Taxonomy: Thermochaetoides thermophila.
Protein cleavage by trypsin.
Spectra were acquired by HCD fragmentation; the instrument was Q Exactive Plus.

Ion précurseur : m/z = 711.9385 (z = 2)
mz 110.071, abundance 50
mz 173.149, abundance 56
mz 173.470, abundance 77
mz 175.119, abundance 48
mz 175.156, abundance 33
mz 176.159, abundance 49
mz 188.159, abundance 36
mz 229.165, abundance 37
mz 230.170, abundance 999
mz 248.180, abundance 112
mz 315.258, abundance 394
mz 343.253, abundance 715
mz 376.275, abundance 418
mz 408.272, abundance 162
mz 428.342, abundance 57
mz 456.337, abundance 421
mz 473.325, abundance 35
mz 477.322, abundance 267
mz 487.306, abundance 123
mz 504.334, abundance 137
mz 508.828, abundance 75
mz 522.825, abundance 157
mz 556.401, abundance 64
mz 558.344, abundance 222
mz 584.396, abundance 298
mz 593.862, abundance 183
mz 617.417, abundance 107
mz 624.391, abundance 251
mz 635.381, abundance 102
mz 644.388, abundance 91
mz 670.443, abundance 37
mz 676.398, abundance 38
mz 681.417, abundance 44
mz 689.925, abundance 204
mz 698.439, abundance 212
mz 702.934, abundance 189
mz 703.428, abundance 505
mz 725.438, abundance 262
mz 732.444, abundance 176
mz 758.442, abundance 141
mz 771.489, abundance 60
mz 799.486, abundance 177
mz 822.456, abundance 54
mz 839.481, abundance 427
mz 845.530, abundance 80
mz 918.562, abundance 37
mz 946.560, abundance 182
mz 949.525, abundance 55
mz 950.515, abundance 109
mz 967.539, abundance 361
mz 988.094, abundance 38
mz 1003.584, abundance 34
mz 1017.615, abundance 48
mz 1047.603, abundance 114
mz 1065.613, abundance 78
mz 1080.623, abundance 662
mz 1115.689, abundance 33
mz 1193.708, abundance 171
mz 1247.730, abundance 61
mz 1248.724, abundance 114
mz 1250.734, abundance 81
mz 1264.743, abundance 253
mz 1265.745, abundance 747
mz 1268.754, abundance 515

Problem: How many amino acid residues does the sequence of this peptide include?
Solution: It contains 8 residues.

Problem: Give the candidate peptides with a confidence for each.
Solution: [TMT6plex]-ILQNTFTK[TMT6plex]
How sure: 0.99

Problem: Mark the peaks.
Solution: y1 +K[TMT6plex] (376.275), y2 +T (477.322), y3 +F (624.391), y4 +T (725.438), y5 +N (839.481), y6 +Q (967.539), y7 +L (1080.623), b1 +[TMT6plex]-I (343.253), b2 +L (456.337), b3 +Q (584.396), b4 +N (698.439), b5 +T (799.486), b6 +F (946.560), b7 +T (1047.603), y5-NH3 (822.456), y6-H2O (949.525), y6-NH3 (950.515), b4-NH3 (681.417), a1 (315.258), a2 (428.342), a3 (556.401), a4 (670.443), a5 (771.489), a6 (918.562), precursor-H2O++ (702.934), precursor-NH3++ (703.428), cleaved tag (230.170)

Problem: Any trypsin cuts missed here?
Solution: Zero missed sites.

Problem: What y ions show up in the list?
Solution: y1, y2, y3, y4, y5, y6 and y7.

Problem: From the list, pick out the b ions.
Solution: b1, b2, b3, b4, b5, b6 and b7.

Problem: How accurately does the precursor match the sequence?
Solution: Calculated m/z 711.9397 implies an error of -1.6 ppm.